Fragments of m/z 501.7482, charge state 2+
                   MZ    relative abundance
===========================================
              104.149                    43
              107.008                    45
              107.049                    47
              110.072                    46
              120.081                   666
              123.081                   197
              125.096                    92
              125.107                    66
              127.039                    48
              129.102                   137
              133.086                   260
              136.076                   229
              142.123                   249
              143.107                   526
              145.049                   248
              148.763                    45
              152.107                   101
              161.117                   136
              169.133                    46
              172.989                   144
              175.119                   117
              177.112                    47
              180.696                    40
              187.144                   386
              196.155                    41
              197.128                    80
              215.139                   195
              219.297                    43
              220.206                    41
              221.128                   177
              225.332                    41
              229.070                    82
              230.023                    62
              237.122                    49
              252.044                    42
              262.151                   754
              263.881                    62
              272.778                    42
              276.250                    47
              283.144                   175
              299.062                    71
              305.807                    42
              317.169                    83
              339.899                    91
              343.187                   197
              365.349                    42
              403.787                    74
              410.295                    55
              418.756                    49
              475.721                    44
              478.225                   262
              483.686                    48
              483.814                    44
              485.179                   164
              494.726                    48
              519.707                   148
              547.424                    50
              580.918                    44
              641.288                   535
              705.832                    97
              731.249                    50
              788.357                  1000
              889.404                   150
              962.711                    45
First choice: LTFYTDSR 0.99
Modifications: none; Elemental formula: C45H67N11O15; Error: +0.0 ppm; Share of listed intensity explained: 47%; Bond coverage: 6 of 7; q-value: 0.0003; Protein: N-acetylmuramoyl-L-alanine amidase (amiA, P73736); Protein's organism: Synechocystis sp.; Observed mass: 1001.482 Da
Marked peaks: 120.08 F immonium, 136.08 Y immonium, 175.12 y1, 187.14 a2, 197.13 b2-H2O, 215.14 b2, 262.15 y2, 478.23 y4, 641.29 y5, 788.36 y6, 889.40 y7

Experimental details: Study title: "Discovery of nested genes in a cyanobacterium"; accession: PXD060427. Organism: Synechocystis sp. PCC 6803. Sample conditions: strain: PCC 6803 wild type; material: cells; genotype: wild type carrying rhamnose-inducible FLAG-tagged protein plasmid; medium: CD medium, high-density cultivation; time: 24 h after rhamnose induction; extract: anti-FLAG co-immunoprecipitation eluate. Cleavage enzyme: trypsin. Acquired on Q Exactive HF. These are deconvoluted peaks, so an ion of higher charge, the precursor included, can appear at its 1+ m/z.